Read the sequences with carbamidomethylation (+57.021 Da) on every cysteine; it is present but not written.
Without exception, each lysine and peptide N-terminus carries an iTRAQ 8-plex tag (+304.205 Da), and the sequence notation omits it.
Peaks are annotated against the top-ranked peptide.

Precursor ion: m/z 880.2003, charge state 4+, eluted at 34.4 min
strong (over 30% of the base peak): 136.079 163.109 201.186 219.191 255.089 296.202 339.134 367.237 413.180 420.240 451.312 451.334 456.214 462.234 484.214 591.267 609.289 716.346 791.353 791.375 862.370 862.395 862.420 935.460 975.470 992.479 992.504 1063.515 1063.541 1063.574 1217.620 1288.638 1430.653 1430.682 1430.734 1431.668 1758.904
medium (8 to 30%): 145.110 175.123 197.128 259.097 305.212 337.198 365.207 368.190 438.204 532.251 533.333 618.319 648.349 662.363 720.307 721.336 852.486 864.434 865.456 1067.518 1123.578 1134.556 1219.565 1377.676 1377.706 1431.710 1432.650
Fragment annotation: y4 = 462.234, y5 = 591.267, y6 = 720.307, y7 = 791.353, y8 = 862.395, y9 = 975.470, y14 = 1430.682, b2 = 533.333, b3 = 648.349, b5 = 864.434, b6 = 935.460, b7 = 992.479, b8 = 1063.515, b9 = 1134.556, b12 = 1377.676, b11-H2O = 1288.638, whole tag = 305.212
Shortlist:
  VEDSEAGAATAAASSPVVAVPDGSVLAAEESEAR (confidence 0.90)
Mods: only the fixed ones
Chemical formula: C140[13C]7H241N40[15N]O58
Error: +9.8 ppm
Matched intensity: 32%
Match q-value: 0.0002
Measured neutral mass: 3516.772 Da
Residues whose order the peaks leave open: V1-E2, S4-E5, T10-A12, A13-V20, P21-V25, S31-R34

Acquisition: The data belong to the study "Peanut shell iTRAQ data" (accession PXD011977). Organism: Arachis hypogaea. The sample was digested using trypsin. Measurements were performed with TripleTOF 5600 as the instrument.